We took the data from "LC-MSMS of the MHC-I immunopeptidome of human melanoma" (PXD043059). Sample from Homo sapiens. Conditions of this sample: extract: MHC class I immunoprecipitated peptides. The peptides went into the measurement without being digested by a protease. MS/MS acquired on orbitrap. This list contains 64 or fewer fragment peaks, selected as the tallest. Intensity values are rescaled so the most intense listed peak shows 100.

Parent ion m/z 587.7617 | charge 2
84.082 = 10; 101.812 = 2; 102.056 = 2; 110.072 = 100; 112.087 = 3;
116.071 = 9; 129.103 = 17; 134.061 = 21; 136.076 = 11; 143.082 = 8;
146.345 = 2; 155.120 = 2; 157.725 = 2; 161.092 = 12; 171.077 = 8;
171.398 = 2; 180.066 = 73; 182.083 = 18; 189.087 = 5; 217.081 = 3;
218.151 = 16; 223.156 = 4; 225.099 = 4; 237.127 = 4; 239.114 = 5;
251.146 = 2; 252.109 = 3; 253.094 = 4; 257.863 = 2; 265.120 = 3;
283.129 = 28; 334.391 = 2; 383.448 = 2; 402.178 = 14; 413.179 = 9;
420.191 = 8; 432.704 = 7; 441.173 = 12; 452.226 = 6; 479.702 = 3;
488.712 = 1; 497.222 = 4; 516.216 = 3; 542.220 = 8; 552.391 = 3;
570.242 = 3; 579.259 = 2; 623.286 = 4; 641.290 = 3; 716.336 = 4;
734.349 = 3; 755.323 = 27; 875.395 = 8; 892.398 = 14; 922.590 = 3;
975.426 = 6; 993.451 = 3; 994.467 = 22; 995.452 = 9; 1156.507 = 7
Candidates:
#1 [-17.0265]-QQNSSVQHTY (highly likely)
Mods: cyclisation to pyroglutamate on the N-terminus; Molecular formula: C49H71N15O19; Theoretical neutral mass: 1173.5051 Da; Precursor error: +3.2 ppm; Matched intensity: 47%; Cleavages seen: 4 of 9; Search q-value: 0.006
Explained peaks: immonium H 110.072, immonium Y 136.076, y1 182.083, int(HT) 239.114, y2-H2O 265.120, y2 283.129, y3-H2O 402.178, a4 413.179, y3 420.191, b4 441.173, int(SVQH) 452.226, b9-NH3^2 488.712, b9^2 497.222, y6-H2O 716.336, y6 734.349, b7 755.323, b8 892.398, b9-H2O 975.426, b9 993.451